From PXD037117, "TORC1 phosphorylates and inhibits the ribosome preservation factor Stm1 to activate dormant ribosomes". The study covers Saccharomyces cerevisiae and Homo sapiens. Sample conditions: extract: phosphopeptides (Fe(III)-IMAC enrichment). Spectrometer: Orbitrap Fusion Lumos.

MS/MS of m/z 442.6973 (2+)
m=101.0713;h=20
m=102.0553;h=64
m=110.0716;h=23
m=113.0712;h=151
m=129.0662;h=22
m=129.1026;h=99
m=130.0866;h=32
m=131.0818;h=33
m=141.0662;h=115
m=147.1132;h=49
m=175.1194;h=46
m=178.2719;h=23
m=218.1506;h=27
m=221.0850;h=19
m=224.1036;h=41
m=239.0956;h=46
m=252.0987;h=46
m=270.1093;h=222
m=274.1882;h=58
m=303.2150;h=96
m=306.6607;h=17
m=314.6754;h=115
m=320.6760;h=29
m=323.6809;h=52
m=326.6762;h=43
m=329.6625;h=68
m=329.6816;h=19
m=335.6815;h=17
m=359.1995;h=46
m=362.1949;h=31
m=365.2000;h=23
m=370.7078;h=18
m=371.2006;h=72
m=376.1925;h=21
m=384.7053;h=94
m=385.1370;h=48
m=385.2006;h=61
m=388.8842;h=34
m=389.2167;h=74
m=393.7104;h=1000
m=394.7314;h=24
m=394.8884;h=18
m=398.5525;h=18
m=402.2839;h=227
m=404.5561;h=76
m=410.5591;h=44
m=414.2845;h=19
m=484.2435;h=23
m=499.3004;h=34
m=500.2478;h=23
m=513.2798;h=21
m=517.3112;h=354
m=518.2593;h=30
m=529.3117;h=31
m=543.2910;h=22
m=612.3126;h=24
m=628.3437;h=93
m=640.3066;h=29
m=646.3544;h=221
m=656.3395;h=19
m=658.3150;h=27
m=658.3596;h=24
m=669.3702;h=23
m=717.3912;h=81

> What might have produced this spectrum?
S[Phospho]AEQTLR [near certain]

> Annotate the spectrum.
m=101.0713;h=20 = imm. Q
m=102.0553;h=64 = imm. E
m=110.0716;h=23 = ?
m=113.0712;h=151 = ?
m=129.0662;h=22 = ?
m=129.1026;h=99 = ?
m=130.0866;h=32 = ?
m=131.0818;h=33 = ?
m=141.0662;h=115 = b2-H3PO4
m=147.1132;h=49 = ?
m=175.1194;h=46 = y1
m=178.2719;h=23 = ?
m=218.1506;h=27 = ?
m=221.0850;h=19 = ?
m=224.1036;h=41 = ?
m=239.0956;h=46 = ?
m=252.0987;h=46 = ?
m=270.1093;h=222 = b3-H3PO4
m=274.1882;h=58 = ?
m=303.2150;h=96 = ?
m=306.6607;h=17 = ?
m=314.6754;h=115 = y5-H2O^2
m=320.6760;h=29 = ?
m=323.6809;h=52 = y5^2
m=326.6762;h=43 = ?
m=329.6625;h=68 = ?
m=329.6816;h=19 = ?
m=335.6815;h=17 = ?
m=359.1995;h=46 = y6^2
m=362.1949;h=31 = ?
m=365.2000;h=23 = ?
m=370.7078;h=18 = ?
m=371.2006;h=72 = ?
m=376.1925;h=21 = ?
m=384.7053;h=94 = ?
m=385.1370;h=48 = ?
m=385.2006;h=61 = ?
m=388.8842;h=34 = ?
m=389.2167;h=74 = ?
m=393.7104;h=1000 = precursor-H3PO4^2
m=394.7314;h=24 = ?
m=394.8884;h=18 = ?
m=398.5525;h=18 = ?
m=402.2839;h=227 = ?
m=404.5561;h=76 = ?
m=410.5591;h=44 = ?
m=414.2845;h=19 = ?
m=484.2435;h=23 = ?
m=499.3004;h=34 = y4-H2O
m=500.2478;h=23 = ?
m=513.2798;h=21 = ?
m=517.3112;h=354 = y4
m=518.2593;h=30 = ?
m=529.3117;h=31 = ?
m=543.2910;h=22 = ?
m=612.3126;h=24 = ?
m=628.3437;h=93 = y5-H2O
m=640.3066;h=29 = ?
m=646.3544;h=221 = y5
m=656.3395;h=19 = ?
m=658.3150;h=27 = ?
m=658.3596;h=24 = ?
m=669.3702;h=23 = ?
m=717.3912;h=81 = y6

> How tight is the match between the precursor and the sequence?
The expected m/z is 442.6973, making the error 0.0 ppm.